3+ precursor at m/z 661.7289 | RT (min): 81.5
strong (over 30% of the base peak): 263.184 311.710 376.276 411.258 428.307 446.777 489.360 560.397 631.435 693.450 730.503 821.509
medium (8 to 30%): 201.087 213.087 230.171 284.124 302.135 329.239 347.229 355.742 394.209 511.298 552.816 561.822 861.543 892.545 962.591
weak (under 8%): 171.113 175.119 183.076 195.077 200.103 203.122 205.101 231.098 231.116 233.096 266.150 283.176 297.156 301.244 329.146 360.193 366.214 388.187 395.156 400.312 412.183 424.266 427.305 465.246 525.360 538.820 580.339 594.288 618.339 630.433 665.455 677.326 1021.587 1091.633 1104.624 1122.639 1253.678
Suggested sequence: (tmt)-VVPPAQAETMVAALK(tmt) (prob. 99%)
Modified residues: a TMT 6/10/11-plex tag on the N-terminus and a TMT 6/10/11-plex tag on K15
Molecular formula: C84[13C]8H157N19[15N]2O24S
Monoisotopic mass: 1982.1640 Da
Error: +0.4 ppm
Explained intensity: 71%
Bonds covered: 13 of 14
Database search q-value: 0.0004
Explained peaks: 376.28: y1, 489.36: y2, 560.40: y3, 631.44: y4, 730.50: y5, 861.54: y6, 962.59: y7, 1091.63: y8, 329.24: b1, 428.31: b2, 525.36: b3, 693.45: b5, 821.51: b6, 892.55: b7, 1021.59: b8, 1122.64: b9, 1253.68: b10, 1104.62: b9-H2O, 301.24: a1, 400.31: a2, 665.46: a5, 171.11: int(VA), 183.08: int(AE-H2O), 200.10: int(AQ), 201.09: int(AE), 203.12: int(MV-CO), 205.10: int(TM-CO), 213.09: int(ET-H2O), 231.10: int(ET), 231.12: int(MV), 233.10: int(TM), 266.15: int(PPA), 284.12: int(AET-H2O), 297.16: int(PAQ), 302.14: int(AET), 329.15: int(QAE), 394.21: int(PPAQ), 465.25: int(PPAQA), 594.29: int(PPAQAE), 230.17: whole tag

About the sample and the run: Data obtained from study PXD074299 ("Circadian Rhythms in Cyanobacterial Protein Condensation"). The analysed material came from Synechococcus elongatus PCC 7942 = FACHB-805. Recorded for this sample: strain: PCC 7942; time: dusk; extract: soluble supernatant fraction. Protein cleavage by trypsin. Spectra from Orbitrap Fusion Lumos, fragmentation method HCD.